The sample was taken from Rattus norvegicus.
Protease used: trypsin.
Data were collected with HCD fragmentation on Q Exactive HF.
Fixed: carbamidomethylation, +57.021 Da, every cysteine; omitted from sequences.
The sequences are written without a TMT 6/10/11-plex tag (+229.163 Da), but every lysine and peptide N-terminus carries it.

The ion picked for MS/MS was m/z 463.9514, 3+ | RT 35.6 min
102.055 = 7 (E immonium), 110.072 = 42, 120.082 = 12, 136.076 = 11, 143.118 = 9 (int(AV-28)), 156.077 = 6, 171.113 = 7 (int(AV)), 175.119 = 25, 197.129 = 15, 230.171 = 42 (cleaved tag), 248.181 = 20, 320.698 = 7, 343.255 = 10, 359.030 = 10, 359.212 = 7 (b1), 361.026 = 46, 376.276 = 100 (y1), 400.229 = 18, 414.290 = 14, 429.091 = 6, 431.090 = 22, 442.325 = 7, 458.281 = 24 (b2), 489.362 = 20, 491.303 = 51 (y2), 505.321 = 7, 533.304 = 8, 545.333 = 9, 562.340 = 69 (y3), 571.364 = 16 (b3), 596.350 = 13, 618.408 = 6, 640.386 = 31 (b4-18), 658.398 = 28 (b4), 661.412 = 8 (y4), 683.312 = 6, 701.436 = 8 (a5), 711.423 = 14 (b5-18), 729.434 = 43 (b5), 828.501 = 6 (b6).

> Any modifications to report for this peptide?
No, nothing to report.

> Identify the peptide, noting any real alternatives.
EVISAVADK - very strong

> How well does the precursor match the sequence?
The calculated m/z comes out at 463.9500, for an error of +3.1 ppm.